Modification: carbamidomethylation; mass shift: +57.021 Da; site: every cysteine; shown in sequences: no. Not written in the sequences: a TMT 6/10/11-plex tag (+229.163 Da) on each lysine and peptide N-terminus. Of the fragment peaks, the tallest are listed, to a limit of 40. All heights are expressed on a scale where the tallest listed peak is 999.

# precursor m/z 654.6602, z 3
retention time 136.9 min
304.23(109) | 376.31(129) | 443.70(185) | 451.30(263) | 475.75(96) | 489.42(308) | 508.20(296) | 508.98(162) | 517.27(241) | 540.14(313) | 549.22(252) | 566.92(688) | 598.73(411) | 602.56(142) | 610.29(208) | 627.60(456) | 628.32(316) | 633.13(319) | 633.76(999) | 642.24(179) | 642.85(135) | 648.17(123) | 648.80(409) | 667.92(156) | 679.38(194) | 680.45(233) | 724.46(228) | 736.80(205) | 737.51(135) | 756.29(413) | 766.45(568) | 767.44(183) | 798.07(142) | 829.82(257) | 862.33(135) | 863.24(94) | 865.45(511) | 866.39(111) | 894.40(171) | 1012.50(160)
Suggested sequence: AMGIM(ox)NSFVSDIFER
Posterior probability: 0.95
Monoisotopic mass: 1960.9590 Da | Mass error: -0.1 ppm | Matched intensity: 46% | Bonds covered: 9 of 14 | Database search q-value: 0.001 | Precursor neutral mass: 1960.959 Da
What each peak is:
304.23  y2
451.30  y3
475.75  b7²⁺
489.42  b3
549.22  b8²⁺
598.73  b9²⁺
602.56  b4
642.24  b10²⁺
648.80  p-H2O³⁺
679.38  y5
737.51  y12²⁺
756.29  b12²⁺
766.45  y6
767.44  y6 isotope
829.82  b13²⁺
865.45  y7
866.39  y7 isotope
894.40  b14²⁺
1012.50  y8

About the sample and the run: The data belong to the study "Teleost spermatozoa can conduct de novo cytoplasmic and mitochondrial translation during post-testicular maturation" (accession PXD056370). Species: Sparus aurata. Peptides were produced with trypsin as the protease. Fragmentation = CID. Fragments were measured at unit resolution, so match them within 0.5 m/z.